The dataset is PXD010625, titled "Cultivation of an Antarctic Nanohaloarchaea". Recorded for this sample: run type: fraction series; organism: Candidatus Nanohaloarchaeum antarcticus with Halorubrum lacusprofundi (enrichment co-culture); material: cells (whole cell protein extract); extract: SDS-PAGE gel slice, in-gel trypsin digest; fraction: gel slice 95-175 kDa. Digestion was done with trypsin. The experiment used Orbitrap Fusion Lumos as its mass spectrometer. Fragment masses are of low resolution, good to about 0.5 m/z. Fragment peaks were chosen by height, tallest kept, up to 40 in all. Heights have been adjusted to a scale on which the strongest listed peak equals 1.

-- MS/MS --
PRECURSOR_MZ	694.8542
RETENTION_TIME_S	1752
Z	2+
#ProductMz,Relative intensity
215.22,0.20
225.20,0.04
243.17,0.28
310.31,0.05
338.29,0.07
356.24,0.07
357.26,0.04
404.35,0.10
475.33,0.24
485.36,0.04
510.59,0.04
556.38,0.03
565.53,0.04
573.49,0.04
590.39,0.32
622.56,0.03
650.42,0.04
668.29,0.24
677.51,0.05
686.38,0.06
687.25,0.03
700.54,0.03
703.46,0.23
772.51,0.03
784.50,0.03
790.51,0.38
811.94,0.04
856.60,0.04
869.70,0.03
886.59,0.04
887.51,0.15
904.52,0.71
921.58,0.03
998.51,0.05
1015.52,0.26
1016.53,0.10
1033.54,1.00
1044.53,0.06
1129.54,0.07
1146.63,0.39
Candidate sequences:
1. ELIENSLDAGATR (firm, 99%)
Modified residues: none
Chemical formula: C57H97N17O23
Theoretical neutral mass: 1387.6943 Da
Intensity explained: 84%
Measured neutral mass: 1387.694 Da
Peaks accounted for:
ion	m/z
a2+	215.22
b2-H2O+	225.20
b2+	243.17
b3-H2O+	338.29
b3+	356.24
y4+	404.35
y5+	475.33
b4+	485.36
y6+	590.39
b6-H2O+	668.29
y7+	703.46
y8-H2O+	772.51
y8+	790.51
y9-NH3+	887.51
y9+	904.52
y10-H2O+	1015.52
y10+	1033.54
y11-NH3+	1129.54
y11+	1146.63